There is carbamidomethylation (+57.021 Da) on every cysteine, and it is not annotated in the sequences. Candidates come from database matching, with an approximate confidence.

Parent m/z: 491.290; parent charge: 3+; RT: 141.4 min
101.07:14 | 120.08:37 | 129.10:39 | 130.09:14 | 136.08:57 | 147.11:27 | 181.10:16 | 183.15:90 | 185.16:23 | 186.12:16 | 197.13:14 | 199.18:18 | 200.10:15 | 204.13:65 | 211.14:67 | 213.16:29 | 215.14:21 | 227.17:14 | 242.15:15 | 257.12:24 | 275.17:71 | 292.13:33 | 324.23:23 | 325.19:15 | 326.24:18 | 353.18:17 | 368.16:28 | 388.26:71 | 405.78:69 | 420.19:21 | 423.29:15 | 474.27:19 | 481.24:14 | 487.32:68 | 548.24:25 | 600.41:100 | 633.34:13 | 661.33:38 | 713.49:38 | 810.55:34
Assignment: YQQAGLPLIVLAGK selected as M+1
P(correct): 90%
Modified residues: none
Monoisotopic mass: 1469.8606 Da
From protein: Cytoplasmic aconitate hydratase (ACO1, P21399)
Protein's organism: Homo sapiens
Fragment ions: 147.11 y1, 204.13 y2, 275.17 y3, 388.26 y4, 487.32 y5, 600.41 y6, 713.49 y7, 810.55 y8, 405.78 y8 2+, 292.13 b2, 420.19 b3, 548.24 b5, 661.33 b6, 129.10 y1-H2O, 130.09 y1-NH3, 186.12 y2-H2O, 633.34 a6, 183.15 int LP-CO, 185.16 int IV-CO, 199.18 int LI-CO, 200.10 int QA, 211.14 int LP, 213.16 int IV, 227.17 int LI, 242.15 int AGL, 257.12 int QQ, 324.23 int LPL, 326.24 int LIV, 423.29 int PLIV, 101.07 imm(Q), 136.08 imm(Y)

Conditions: Species sampled: Homo sapiens. Sample details: material: prostate tissue, formalin-fixed paraffin-embedded; method: Super-SILAC spike-in standard, SAX fractionation, Q Exactive; extract: whole cell protein extract, FASP digest. Digest: trypsin. Fragmentation was done with HCD.